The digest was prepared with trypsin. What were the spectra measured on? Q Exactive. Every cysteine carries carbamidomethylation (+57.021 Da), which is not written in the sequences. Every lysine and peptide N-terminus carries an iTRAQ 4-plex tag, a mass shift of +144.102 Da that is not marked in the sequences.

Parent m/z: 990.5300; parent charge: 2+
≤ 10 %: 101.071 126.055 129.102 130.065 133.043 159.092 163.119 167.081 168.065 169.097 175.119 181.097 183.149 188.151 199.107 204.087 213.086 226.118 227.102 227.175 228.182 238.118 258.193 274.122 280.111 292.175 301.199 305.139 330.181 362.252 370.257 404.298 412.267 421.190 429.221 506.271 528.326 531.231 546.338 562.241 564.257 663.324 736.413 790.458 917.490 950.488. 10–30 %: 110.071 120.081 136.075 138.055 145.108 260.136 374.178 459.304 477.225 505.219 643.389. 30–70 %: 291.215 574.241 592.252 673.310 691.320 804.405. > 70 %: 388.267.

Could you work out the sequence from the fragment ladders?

Neutral mass 1979.045 Da (precursor m/z 990.5300, 2+).

y ions, from the C-terminus, starting at water plus a proton (19.018):
y1 291.215: +272.197 = K(+144.10)
y2 388.267: +97.052 = P
y3 459.304: +71.037 = A
y4 546.338: +87.034 = S
y5 643.389: +97.051 = P
y6 790.458: +147.069 = F
y7 950.488: +160.030 = C(+57.02)
Difference between MH+ and the last y ion: 1029.56 = a gap, not read here

b series from the N-terminal end, starting value H+ (1.007):
b1 260.136: +259.129 = D with the terminal +144.10
b2 374.178: +114.042 = N
b3 505.219: +131.041 = M
b4 592.252: +87.033 = S
b5 691.320: +99.068 = V
b6 804.405: +113.085 = L/I
b7 917.490: +113.085 = L/I

Between the cleavages of b 917.490 and y 950.488, by the precursor mass: 113.08 = L/I

DNMSVILICFPSAPK is the matched peptide, and its calculated mass is 1979.046 Da. The masses do not tell L from I, so that choice is not read from the ladders.

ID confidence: confident, 99%
Explained peaks:
120.081,immonium F
133.043,immonium C(cam)
145.108,whole tag
169.097,int(AP)
227.175,int(IL)
260.136,b1+
274.122,int(IC)
291.215,y1+
370.257,y2-H2O+
374.178,b2+
388.267,y2+
421.190,int(ICF)
459.304,y3+
477.225,a3+
505.219,b3+
528.326,y4-H2O+
546.338,y4+
564.257,a4+
574.241,b4-H2O+
592.252,b4+
643.389,y5+
663.324,a5+
673.310,b5-H2O+
691.320,b5+
790.458,y6+
804.405,b6+
917.490,b7+
950.488,y7+